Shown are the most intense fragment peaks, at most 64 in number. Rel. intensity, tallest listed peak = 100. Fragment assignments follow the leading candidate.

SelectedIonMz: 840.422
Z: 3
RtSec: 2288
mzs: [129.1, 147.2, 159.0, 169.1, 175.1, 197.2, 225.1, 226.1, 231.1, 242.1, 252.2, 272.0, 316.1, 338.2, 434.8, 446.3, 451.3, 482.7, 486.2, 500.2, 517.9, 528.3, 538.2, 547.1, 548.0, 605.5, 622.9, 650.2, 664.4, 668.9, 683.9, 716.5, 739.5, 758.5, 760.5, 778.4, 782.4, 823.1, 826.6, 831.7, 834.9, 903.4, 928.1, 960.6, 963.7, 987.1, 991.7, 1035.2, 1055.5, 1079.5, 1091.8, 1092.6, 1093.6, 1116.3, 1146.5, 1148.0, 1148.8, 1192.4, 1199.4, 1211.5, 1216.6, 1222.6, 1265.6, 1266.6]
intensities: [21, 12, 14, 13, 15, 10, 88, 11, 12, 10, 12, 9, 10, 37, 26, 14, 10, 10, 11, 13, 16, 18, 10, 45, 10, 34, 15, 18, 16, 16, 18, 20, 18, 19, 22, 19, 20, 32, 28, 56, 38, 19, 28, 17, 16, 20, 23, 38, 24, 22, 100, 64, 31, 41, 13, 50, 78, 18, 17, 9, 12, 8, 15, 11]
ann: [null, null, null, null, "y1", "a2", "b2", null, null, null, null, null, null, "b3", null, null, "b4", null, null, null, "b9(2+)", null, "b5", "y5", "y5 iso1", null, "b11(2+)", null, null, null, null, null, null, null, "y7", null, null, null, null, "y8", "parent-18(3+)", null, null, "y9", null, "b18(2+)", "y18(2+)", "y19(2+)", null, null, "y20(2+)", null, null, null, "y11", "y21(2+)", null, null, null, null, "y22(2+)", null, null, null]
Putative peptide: SHILSPRNEPLEDAEANVVGSER (99%)
Formula: C105H171N33O39
Theoretical neutral mass: 2518.2412 Da
Share of listed intensity explained: 42%
Backbone bonds with an ion: 13 of 22
Taxon: Mus musculus
Precursor neutral mass: 2518.244 Da
Order taken from the database: P6-E9, P10-L11, D13-A14, N17-V18, V19-E22

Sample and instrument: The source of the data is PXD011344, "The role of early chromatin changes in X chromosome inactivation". The analysed material came from Mus musculus. Experimental condition: strain: TX1072 female embryonic stem cell line or derived clone; material: embryonic stem cell nuclear extract; extract: anti-FLAG immunoprecipitation, on-bead digest. Enzyme used for proteolysis: trypsin. Instrument: Orbitrap Fusion; fragmentation: HCD. Expect fragment mass errors of up to 0.5 m/z.